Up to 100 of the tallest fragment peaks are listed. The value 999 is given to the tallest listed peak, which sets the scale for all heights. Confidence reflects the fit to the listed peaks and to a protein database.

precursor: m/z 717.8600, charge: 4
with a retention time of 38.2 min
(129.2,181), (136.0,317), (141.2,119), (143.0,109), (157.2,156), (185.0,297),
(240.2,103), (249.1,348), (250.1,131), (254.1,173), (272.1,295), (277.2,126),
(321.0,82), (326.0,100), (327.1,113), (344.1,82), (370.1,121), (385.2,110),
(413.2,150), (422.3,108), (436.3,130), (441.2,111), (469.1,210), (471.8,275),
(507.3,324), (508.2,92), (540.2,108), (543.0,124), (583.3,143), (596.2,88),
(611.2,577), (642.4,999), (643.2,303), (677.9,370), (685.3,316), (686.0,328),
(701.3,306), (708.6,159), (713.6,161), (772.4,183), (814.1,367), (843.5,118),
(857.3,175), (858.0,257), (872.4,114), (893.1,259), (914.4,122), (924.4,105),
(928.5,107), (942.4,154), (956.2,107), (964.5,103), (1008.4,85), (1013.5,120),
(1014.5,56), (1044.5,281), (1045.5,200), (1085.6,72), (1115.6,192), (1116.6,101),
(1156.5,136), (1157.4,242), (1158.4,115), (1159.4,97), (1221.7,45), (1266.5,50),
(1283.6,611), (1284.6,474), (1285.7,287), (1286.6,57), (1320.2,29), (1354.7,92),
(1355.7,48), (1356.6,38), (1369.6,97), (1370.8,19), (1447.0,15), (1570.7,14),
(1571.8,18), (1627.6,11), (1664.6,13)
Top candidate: LASMPSGGAVAAAASGGSAAPAAGGSAAPAEEKK
Reliability: high, 90%
Modified residues: none | Formula: C119H198N36O44S | Monoisotopic mass: 2867.4083 Da | Backbone bonds with an ion: 13 of 33 | Taxon: Xenopus laevis
Ion assignments: a(2) 157.2; b(2) 185.0; b(3)-H2O 254.1; b(3) 272.1; b(4)-H2O 385.2; y(8)++ 422.3; b(11)++ 471.8; b(12)++ 507.3; y(19)+++ or b(13)++ 543.0; y(14)++ 642.4; y(15)++ 677.9; y(6) or b(8) 701.3; y(7) or b(9) 772.4; y(19)++ 814.1; y(8) 843.5; y(20)++ 857.3; y(21)++ 893.1; a(11) 914.4; b(11)-H2O 924.4; y(22)++ 928.5; b(11) 942.4; b(12) 1013.5; b(12) M+1 1014.5; y(11) 1044.5; y(11) M+1 1045.5; y(12) 1115.6; y(12) M+1 1116.6; y(14)-NH3 1266.5; y(14) 1283.6; y(14) M+1 1284.6; y(15) 1354.7; y(15) M+1 1355.7; b(17) 1356.6

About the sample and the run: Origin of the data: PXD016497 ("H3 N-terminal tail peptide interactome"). The sample analysed here came from Xenopus laevis. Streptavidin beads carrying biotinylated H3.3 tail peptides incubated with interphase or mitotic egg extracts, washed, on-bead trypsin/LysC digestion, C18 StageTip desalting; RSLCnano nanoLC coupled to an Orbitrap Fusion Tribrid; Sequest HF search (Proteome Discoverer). Conditions of this sample: material: egg extract; extract: biotinylated H3.3 N-terminal tail peptide pull-down, streptavidin beads. The proteins underwent trypsin digestion. Fragmentation used: HCD. Fragment tolerance: 0.5 m/z.